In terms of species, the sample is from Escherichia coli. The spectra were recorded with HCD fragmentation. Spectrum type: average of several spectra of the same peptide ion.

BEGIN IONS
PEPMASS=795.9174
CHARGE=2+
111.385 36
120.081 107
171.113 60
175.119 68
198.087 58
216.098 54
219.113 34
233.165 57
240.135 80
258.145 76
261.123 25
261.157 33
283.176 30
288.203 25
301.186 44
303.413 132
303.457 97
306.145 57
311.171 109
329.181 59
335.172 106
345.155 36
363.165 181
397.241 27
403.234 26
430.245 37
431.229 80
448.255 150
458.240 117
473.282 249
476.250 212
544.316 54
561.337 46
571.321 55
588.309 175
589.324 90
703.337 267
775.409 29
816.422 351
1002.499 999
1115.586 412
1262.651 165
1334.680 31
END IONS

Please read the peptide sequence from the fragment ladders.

The precursor at m/z 795.9174 with charge 2+ has a neutral mass of 1589.820 Da.

y ions, from the C-terminus, starting at water plus a proton (19.018):
y1 175.119: +156.101 = R
y2 288.203: +113.084 = L/I
y4 473.282: +185.079 = a gap consistent with A + N, or G + Q
y5 588.309: +115.027 = D
y6 703.337: +115.028 = D
y7 816.422: +113.085 = L/I
y8 1002.499: +186.077 = W
y9 1115.586: +113.087 = L/I
y10 1262.651: +147.065 = F
Interval from the last y ion to the full peptide (MH+): 328.18 = an unresolved gap

Starting from a proton (1.007), the b series reads from the N-terminus:
b2 171.113: +170.106 = a gap consistent with A + V, or G + L/I
b3 258.145: +87.032 = S
b4 329.181: +71.036 = A
b5 476.250: +147.069 = F
b7 775.409: +299.159 = a gap consistent with L/I + W

Together the steps give (170.106 Da)SAFLWLDD(185.079 Da)LR, with each open stretch written as its mass. L stands for leucine or isoleucine, which have the same mass.

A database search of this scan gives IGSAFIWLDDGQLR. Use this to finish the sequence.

170.106 = IG (calculated 170.106)
185.079 = GQ (calculated 185.080)
Its calculated mass is 1589.820 Da, and the precursor gives 1589.820.

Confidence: near certain
Explained peaks:
1002.499	y8
1115.586	y9
816.422	y7
703.337	y6
473.282	y4
476.250	b5
363.165	int. GSAF
588.309	y5
1262.651	y10
448.255	a5
458.240	b5-H2O
311.171	b4-H2O
120.081	imm(F)
240.135	b3-H2O
258.145	b3
175.119	y1
171.113	b2
329.181	b4
198.087	int. GSA-H2O
306.145	int. SAF
233.165	int. FI-CO
571.321	b6-H2O
216.098	int. GSA
301.186	a4
219.113	int. AF
261.157	int. FI
775.409	b7
288.203	y2